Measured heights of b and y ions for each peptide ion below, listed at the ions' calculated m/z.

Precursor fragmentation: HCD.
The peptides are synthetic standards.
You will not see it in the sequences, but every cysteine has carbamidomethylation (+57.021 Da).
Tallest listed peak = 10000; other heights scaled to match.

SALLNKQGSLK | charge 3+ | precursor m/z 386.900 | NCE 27
147.113 | 3301 y1;
159.076 | 5298 b2;
260.197 | 1000 y2;
272.160 | 1200 b3;
330.706 | 500 y6^2;
347.229 | 500 y3;
387.727 | 5698 y7^2;
404.250 | 2400 y4;
444.269 | 9102 y8^2;
450.251 | 500 b9^2;
500.811 | 10000 y9^2;
532.309 | 3301 y5;
536.330 | 3000 y10^2;
660.404 | 2400 y6;
774.447 | 5801 y7;
887.531 | 1801 y8

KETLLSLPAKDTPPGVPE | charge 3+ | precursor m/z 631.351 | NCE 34
148.060 | 1000 y1;
245.113 | 10000 y2;
258.145 | 200 b2;
344.182 | 100 y3;
359.193 | 100 b3;
472.277 | 200 b4;
585.361 | 400 b5;
672.393 | 300 b6;
774.935 | 200 b15^2;
785.477 | 500 b7;
824.469 | 300 b16^2

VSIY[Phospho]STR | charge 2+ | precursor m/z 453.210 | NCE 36
175.119 | 1899 y1;
187.108 | 1100 b2;
276.167 | 600 y2;
360.160 | 1400 y5^2;
363.199 | 1801 y3;
403.676 | 200 y6^2;
606.228 | 10000 y4;
719.312 | 3999 y5;
806.344 | 7598 y6

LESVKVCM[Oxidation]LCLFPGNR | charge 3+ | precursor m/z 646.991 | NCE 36
175.119 | 1300 y1;
222.122 | 1000 y4^2;
243.134 | 3701 b2;
295.656 | 200 y5^2;
330.166 | 500 b3;
346.183 | 900 y3;
408.718 | 200 b7^2;
443.236 | 10000 y4;
482.236 | 600 b8^2;
590.305 | 5000 y5;
656.398 | 200 b6;
703.389 | 4399 y6;
755.870 | 500 y12^2;
816.428 | 800 b7;
848.920 | 200 y14^2;
863.419 | 3799 y7;
963.464 | 700 b8;
976.503 | 1100 y8;
1076.548 | 500 b9;
1283.569 | 500 y10

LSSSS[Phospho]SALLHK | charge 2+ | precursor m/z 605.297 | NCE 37
147.113 | 2700 y1;
201.123 | 3799 b2;
284.172 | 10000 y2;
397.256 | 3999 y3;
461.723 | 200 y8^2;
510.340 | 2300 y4;
581.377 | 2200 y5;
668.409 | 3999 y6;
835.407 | 800 y7;
922.439 | 300 y8;
1009.471 | 700 y9;
1096.503 | 800 y10